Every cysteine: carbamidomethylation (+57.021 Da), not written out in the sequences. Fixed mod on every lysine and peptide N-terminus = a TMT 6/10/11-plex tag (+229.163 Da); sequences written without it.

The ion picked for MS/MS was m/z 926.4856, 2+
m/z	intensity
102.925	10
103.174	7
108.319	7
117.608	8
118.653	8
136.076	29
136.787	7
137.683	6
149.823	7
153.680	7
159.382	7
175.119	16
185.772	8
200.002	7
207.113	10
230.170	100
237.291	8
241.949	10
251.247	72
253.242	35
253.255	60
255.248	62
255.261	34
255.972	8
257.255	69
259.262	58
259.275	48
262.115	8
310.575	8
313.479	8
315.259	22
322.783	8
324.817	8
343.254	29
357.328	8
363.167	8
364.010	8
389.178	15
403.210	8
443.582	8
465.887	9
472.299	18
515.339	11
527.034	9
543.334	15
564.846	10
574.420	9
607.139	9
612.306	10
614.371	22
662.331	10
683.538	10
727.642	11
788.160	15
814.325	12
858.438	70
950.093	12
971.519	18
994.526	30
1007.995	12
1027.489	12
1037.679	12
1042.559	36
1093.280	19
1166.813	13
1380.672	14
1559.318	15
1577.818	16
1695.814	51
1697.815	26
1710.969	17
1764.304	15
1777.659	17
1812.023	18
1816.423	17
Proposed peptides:
1. LEAAEDIAYQLSGSR: secure, 99%
Modifications: only the fixed ones | Elemental formula: C77[13C]4H131N20[15N]O28 | Theoretical neutral mass: 1850.9577 Da | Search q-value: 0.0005 | Stretches of unproven order: E5-D6, Y9-S14
Peak assignments:
136.076 imm. Y
175.119 y(1)
230.170 intact tag
315.259 a(1)
343.254 b(1)
363.167 int. AYQ
389.178 y(4)-NH3
472.299 b(2)
515.339 a(3)
543.334 b(3)
614.371 b(4)
858.438 b(6)
971.519 b(7)
994.526 y(9)
1042.559 b(8)
1380.672 y(13)

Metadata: This sample is of Mytilus galloprovincialis origin. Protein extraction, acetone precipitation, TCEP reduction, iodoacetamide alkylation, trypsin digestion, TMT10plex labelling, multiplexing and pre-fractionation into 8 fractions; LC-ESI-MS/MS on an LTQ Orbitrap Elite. Sample details: material: oocytes; multiplexed conditions: seawater control, DMSO 1.5 M, ethylene glycol 1.5 M, each cryoprotectant with flash freezing or monitored slow freezing; fraction: 4. The enzyme used for digestion was trypsin. What were the spectra measured on? LTQ Orbitrap Elite.